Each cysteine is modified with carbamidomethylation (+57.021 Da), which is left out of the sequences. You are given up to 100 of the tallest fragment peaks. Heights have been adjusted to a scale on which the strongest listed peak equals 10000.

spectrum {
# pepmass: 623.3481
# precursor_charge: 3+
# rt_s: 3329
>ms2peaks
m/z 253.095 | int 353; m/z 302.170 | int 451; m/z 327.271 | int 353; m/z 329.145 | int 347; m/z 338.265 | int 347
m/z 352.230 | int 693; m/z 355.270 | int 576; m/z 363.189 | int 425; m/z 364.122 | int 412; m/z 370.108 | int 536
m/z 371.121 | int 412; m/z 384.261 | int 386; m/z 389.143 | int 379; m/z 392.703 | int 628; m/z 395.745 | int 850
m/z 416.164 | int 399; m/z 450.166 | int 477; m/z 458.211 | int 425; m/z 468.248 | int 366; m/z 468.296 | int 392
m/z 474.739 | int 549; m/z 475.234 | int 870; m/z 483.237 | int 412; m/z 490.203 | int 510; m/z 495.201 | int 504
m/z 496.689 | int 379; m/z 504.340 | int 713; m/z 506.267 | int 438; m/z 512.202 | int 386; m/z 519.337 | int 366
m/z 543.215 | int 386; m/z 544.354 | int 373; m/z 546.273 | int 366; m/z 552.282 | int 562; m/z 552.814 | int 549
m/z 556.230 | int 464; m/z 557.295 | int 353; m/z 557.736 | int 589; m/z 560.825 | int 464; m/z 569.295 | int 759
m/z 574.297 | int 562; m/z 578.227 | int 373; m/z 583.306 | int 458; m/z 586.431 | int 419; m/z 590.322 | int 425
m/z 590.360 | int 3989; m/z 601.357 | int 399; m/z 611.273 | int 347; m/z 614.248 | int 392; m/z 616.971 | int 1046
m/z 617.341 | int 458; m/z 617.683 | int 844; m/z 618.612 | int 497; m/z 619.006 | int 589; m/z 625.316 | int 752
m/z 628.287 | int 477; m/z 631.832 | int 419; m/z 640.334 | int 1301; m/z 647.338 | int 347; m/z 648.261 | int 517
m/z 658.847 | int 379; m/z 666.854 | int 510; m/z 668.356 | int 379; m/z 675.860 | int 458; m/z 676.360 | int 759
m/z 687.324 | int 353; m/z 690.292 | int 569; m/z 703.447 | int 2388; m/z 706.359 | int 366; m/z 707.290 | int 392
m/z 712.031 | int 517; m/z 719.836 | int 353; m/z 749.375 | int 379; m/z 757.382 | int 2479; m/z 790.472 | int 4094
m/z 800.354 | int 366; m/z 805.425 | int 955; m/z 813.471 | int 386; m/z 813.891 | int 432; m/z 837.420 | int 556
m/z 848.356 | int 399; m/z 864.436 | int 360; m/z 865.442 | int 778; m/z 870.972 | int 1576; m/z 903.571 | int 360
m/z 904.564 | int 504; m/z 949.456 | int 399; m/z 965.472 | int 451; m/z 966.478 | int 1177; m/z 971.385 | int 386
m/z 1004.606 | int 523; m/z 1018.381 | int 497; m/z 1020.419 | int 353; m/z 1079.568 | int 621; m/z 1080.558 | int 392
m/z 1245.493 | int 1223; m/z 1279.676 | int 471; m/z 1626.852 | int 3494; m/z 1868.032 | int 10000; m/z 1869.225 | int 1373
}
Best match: KILYACDTLSLSSIKR
Certainty: almost certain
Modifications: only the fixed ones; Chemical formula: C82H142N22O25S; Mass error: -0.7 ppm; Bonds covered: 9 of 15; Protein: Nucleotide-binding universal stress protein, UspA family (SAMN05444388_104354, A0A1M5MY90); Taxon: Flavobacterium johnsoniae; Observed mass: 1867.022 Da
Identified fragments:
1868.032,precursor
790.472,y7
590.360,y5
1626.852,y14
757.382,y13++
703.447,y6
640.334,y11++
805.425,y14-NH3++
395.745,y7++
617.683,precursor-NH3+++
352.230,y6++
355.270,b3
574.297,b10-H2O++
1004.606,y9
666.854,y12-H2O++
1279.676,y11
583.306,b10++
617.341,precursor-H2O+++
675.860,y12++
302.170,internal TLS
965.472,b8
631.832,y11-NH3++
483.237,b8++
864.436,b7
903.571,y8
327.271,a3

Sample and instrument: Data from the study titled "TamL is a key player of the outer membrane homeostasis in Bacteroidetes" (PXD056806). The sample material stems from Flavobacterium johnsoniae. The sample was digested using trypsin. The data come from timsTOF Pro.